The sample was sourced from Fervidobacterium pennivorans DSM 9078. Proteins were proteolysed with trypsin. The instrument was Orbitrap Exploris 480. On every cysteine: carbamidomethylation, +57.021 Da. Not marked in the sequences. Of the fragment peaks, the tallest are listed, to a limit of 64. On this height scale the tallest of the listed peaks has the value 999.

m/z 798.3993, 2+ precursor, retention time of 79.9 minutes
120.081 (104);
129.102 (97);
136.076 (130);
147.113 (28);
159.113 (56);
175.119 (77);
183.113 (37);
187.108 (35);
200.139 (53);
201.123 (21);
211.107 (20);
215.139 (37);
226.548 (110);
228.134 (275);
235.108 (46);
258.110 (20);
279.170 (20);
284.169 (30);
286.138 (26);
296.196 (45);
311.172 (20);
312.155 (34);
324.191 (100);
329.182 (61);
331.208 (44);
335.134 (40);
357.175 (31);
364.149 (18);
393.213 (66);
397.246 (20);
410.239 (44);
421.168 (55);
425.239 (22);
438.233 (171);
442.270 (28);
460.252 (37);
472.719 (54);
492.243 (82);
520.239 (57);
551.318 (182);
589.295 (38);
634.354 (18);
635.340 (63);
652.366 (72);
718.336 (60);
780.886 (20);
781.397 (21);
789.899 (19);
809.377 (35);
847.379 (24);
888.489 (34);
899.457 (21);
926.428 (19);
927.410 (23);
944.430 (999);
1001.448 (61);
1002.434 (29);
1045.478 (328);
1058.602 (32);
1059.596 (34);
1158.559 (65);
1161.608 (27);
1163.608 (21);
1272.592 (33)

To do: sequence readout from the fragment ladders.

For the precursor at m/z 798.3993 in charge state 2+, the neutral mass is 1594.784 Da.

y ions in order from the C-terminus, measured from water plus a proton (19.018):
y1 175.119: +156.101 = R
y? 331.208: +156.089 = a gap that could be R, or G + V
y? 460.252: +129.044 = E
y? 589.295: +129.043 = E
y? 718.336: +129.041 = E
y? 847.379: +129.043 = E
y? 944.430: +97.051 = P
y? 1045.478: +101.048 = T
y? 1158.559: +113.081 = L/I
Step from the final y ion to the whole peptide (MH+): 437.23 = a gap that this step does not resolve

b-ion series, N-terminus onward, starting at 1.007 (a proton):
b? 211.107: +210.100 = a gap that this step does not resolve
b? 324.191: +113.084 = L/I
b? 438.233: +114.042 = N
b? 551.318: +113.085 = L/I
b? 652.366: +101.048 = T

These steps get as far as [210.100 Da]LNLTPEEEE[156.089 Da]R, leaving the gaps open. Read L as L or I.

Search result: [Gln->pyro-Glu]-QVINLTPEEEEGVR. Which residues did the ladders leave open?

Gap 210.100 -> [Gln->pyro-Glu]-QV (210.100)
Gap 156.089 -> GV (156.090)
The whole peptide comes to 1594.784 Da, against 1594.784 measured.

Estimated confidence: 0.99
Fragment ions: 175.12 = y1 | 183.11 = a2 | 200.14 = internal-IN-28 | 211.11 = b2 | 215.14 = internal-LT | 228.13 = internal-IN | 286.14 = internal-EGV | 296.20 = a3 | 311.17 = internal-NLT-18 | 324.19 = b3 | 329.18 = internal-NLT | 331.21 = y3 | 410.24 = a4 | 438.23 = b4 | 460.25 = y4 | 472.72 = y8(2+) | 551.32 = b5 | 589.30 = y5 | 634.35 = b6-18 | 635.34 = b6-17 | 652.37 = b6 | 718.34 = y6 | 847.38 = y7 | 926.43 = y8-18 | 927.41 = y8-17 | 944.43 = y8 | 1045.48 = y9 | 1158.56 = y10